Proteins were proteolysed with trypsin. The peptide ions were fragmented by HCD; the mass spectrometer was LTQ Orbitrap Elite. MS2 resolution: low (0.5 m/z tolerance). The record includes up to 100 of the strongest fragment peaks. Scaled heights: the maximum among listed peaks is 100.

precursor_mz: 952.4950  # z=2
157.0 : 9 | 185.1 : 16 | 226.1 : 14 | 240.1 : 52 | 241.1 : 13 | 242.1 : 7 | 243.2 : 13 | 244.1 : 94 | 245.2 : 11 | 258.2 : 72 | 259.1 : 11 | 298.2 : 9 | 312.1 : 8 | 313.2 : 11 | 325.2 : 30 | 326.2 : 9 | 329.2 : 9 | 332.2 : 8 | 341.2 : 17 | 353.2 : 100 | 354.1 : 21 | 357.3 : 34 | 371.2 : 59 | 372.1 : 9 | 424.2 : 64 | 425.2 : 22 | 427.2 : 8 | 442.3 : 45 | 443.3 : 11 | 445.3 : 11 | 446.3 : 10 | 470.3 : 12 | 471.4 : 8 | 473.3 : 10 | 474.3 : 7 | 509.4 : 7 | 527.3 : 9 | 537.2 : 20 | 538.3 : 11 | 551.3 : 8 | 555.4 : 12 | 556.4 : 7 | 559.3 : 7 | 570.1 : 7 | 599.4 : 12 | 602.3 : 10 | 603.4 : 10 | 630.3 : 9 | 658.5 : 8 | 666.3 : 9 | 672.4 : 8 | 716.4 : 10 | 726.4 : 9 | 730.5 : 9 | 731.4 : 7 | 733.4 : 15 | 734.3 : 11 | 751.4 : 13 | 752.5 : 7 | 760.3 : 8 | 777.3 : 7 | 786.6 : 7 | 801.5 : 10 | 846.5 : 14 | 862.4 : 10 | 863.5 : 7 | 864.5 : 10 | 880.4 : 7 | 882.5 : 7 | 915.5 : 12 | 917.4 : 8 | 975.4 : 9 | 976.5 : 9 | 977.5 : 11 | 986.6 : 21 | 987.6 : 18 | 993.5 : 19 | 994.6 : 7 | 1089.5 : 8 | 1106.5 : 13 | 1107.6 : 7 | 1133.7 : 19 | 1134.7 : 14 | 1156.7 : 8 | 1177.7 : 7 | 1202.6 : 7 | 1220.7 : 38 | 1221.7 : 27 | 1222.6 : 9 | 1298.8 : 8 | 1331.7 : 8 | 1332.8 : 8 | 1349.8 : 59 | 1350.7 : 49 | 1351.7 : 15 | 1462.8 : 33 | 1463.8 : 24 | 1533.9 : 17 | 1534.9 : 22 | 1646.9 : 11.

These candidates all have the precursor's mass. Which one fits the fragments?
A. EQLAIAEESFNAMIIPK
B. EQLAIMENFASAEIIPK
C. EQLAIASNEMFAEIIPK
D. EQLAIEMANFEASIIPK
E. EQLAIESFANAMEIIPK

The answer is E. Compare the matched b and y ions: 14 for A, 15 for B, 14 for C, 15 for D and 19 for E.

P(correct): 99%
Ion assignments:
  353.2 b3-H2O
  244.1 y2
  258.2 b2
  424.2 b4-H2O
  371.2 b3
  1349.8 y12
  240.1 b2-H2O
  1350.7 y12 iso1
  442.3 b4
  1220.7 y11
  357.3 y3
  1462.8 y13
  1221.7 y11 iso1
  1463.8 y13 iso1
  986.6 y9
  537.2 b5-H2O
  1133.7 y10
  1533.9 y14
  1134.7 y10 iso1
  226.1 y2-H2O
  915.5 y8
  599.4 y5
  555.4 b5
  470.3 y4
  443.3 b4 iso1
  1646.9 y15
  801.5 y7
  666.3 b6-H2O
  372.1 b3 iso1
  730.5 y6
  527.3 a5
  1331.7 y12-H2O
  1332.8 y12-H2O iso1
  1156.7 b11-H2O
  1202.6 y11-H2O